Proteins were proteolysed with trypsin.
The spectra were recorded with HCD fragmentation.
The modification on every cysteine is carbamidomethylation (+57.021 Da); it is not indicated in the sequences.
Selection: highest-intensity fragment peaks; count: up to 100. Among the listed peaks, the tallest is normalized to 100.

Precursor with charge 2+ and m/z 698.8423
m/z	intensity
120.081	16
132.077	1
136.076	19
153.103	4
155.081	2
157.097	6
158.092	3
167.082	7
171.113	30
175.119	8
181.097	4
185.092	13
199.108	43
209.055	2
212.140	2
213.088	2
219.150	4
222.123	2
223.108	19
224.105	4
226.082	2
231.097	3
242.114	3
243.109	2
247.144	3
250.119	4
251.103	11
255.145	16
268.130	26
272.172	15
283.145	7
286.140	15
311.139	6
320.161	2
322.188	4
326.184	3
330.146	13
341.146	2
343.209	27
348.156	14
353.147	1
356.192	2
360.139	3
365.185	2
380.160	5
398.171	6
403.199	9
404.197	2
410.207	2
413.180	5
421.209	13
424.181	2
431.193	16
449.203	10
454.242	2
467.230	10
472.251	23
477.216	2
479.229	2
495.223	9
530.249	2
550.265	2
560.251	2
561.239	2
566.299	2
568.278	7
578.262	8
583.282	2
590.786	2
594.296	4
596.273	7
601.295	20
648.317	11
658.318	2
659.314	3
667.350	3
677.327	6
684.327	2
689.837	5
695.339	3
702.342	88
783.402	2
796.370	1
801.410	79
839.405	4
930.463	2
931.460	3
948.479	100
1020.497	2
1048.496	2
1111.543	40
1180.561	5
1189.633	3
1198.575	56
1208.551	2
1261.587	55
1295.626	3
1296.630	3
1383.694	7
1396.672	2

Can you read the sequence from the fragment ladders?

Precursor (2+) at m/z 698.8423: neutral mass 1395.670 Da.

In the y series, reading runs from the C-terminus and begins at water plus a proton (19.018):
y1 175.119: +156.101 = R
y2 272.172: +97.053 = P
y3 343.209: +71.037 = A
y4 472.251: +129.042 = E
y5 601.295: +129.044 = perhaps E
y6 702.342: +101.047 = T
y7 801.410: +99.068 = V
y8 948.479: +147.069 = F
y9 1111.543: +163.064 = Y
y10 1198.575: +87.032 = S
y11 1295.626: +97.051 = P
Gap between the last y ion and the whole peptide (MH+): 101.05 = T

b ladder, read from the N-terminal end, beginning with a proton (1.007):
b2 199.108: +198.101 = a gap (could be P + T, in either order)
b3 286.140: +87.032 = S
b4 449.203: +163.063 = Y
b5 596.273: +147.070 = F
b6 695.339: +99.066 = V

These singly charged ions give only part of the sequence: TPSYFVT{129.044}EAPR.

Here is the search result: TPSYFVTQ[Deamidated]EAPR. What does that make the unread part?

Q[Deamidated] accounts for the 129.044 gap (calc. 129.043).
The peptide's calculated mass is 1395.667 Da.

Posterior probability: 0.99
Peaks accounted for: 948.479 [y8] | 702.342 [y6] | 801.410 [y7] | 1198.575 [y10] | 199.108 [b2] | 1111.543 [y9] | 171.113 [a2] | 343.209 [y3] | 268.130 [b3-H2O] | 472.251 [y4] | 601.295 [y5] | 223.108 [internal SY-CO] | 136.076 [imm. Y] | 255.145 [y2-NH3] | 431.193 [b4-H2O] | 120.081 [imm. F] | 286.140 [b3] | 272.172 [y2] | 348.156 [internal PSY] | 421.209 [a4] | 185.092 [internal PS] | 330.146 [internal PSY-H2O] | 648.317 [y11²⁺] | 251.103 [internal SY] | 449.203 [b4] | 495.223 [internal PSYF] | 578.262 [b5-H2O] | 175.119 [y1] | 568.278 [a5] | 167.082 [internal PS-H2O] | 596.273 [b5] | 283.145 [internal YF-CO] | 398.171 [internal SYF] | 157.097 [internal PS-CO] | 311.139 [internal YF] | 677.327 [b6-H2O] | 380.160 [internal SYF-H2O] | 1180.561 [y10-H2O] | 689.837 [precursor-H2O²⁺] | 219.150 [internal FV-CO] | 594.296 [internal PSYFV] | 181.097 [b2-H2O] | 667.350 [a6] | 360.139 [internal TQ[Deamidated]E] | 231.097 [internal TQ[Deamidated]] | 326.184 [y3-NH3] | 931.460 [y8-NH3] | 1296.630 [y11 iso1] | 1295.626 [y11] | 158.092 [y1-NH3] | 695.339 [b6] | 247.144 [internal FV] | 783.402 [y7-H2O] | 590.786 [y10-H2O²⁺] | 1396.672 [precursor] | 583.282 [y5-H2O] | 454.242 [y4-H2O] | 930.463 [y8-H2O] | 684.327 [y6-H2O] | 410.207 [internal YFV] | 213.088 [internal TQ[Deamidated]-H2O]